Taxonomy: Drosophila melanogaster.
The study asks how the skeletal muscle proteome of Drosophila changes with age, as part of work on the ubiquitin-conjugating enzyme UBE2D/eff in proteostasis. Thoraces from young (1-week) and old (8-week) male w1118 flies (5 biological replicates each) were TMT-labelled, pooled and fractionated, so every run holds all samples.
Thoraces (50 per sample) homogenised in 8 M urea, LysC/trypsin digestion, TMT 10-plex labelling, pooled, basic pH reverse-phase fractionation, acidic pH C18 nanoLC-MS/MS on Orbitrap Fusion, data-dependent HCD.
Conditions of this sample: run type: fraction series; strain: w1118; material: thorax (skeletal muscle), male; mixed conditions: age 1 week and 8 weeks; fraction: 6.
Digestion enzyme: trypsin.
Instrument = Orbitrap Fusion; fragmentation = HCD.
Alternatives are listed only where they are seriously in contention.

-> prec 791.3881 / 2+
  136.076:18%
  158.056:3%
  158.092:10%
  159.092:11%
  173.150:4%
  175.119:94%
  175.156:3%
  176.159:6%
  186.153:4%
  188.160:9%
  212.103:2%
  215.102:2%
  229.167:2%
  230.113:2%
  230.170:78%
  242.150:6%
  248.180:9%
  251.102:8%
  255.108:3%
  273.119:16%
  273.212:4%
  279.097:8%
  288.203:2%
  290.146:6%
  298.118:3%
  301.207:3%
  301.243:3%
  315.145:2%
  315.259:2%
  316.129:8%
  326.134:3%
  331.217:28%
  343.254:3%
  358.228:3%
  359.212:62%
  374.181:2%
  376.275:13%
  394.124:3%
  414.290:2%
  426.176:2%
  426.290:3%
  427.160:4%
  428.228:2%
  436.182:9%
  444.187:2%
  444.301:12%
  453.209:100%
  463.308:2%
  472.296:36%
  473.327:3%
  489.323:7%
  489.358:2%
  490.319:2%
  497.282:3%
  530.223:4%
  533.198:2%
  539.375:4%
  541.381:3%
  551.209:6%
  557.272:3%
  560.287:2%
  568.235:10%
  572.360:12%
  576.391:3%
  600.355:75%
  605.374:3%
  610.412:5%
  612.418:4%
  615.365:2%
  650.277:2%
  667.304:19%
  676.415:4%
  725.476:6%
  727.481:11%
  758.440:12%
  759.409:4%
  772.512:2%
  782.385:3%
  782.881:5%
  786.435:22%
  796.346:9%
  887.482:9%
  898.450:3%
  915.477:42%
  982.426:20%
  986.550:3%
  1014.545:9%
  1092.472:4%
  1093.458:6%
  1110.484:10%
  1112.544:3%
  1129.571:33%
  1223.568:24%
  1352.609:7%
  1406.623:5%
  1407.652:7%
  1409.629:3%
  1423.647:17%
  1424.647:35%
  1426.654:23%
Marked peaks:
y1: 175.12
y2: 290.15
y3: 453.21
y4: 568.24
y5: 667.30
y6: 796.35
y7: 982.43
y8: 1110.48
y9: 1223.57
b1: 359.21
b2: 472.30
b3: 600.36
b4: 786.44
b5: 915.48
b6: 1014.55
b7: 1129.57
b9: 1407.65
y1-NH3: 158.09
y2-NH3: 273.12
y3-NH3: 436.18
y4-NH3: 551.21
y5-NH3: 650.28
y8-H2O: 1092.47
y8-NH3: 1093.46
b5-NH3: 898.45
b7-NH3: 1112.54
a1: 331.22
a2: 444.30
a3: 572.36
a4: 758.44
a5: 887.48
a6: 986.55
precursor-H2O++: 782.39
precursor-NH3++: 782.88
internal VD: 215.10
internal LQ: 242.15
internal DY-CO: 251.10
internal DY: 279.10
internal WE-H2O: 298.12
internal QW: 315.15
internal WE: 316.13
internal DYD: 394.12
internal QWE-H2O: 426.18
internal LQW: 428.23
internal QWE: 444.19
internal WEVD: 530.22
internal LQWE: 557.27
immonium Y: 136.08
immonium W: 159.09
intact tag: 230.17
What it could be: {"[+229.1629]-ELQWEVDYDR": 0.99}
Modifications: a TMT 6/10/11-plex tag on the N-terminus | Formula: C68[13C]4H105N16[15N]O23 | Monoisotopic mass: 1580.7674 Da | Matched intensity: 77% | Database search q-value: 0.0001 | Species: Drosophila melanogaster | Neutral mass: 1580.762 Da | Stretches of unproven order: none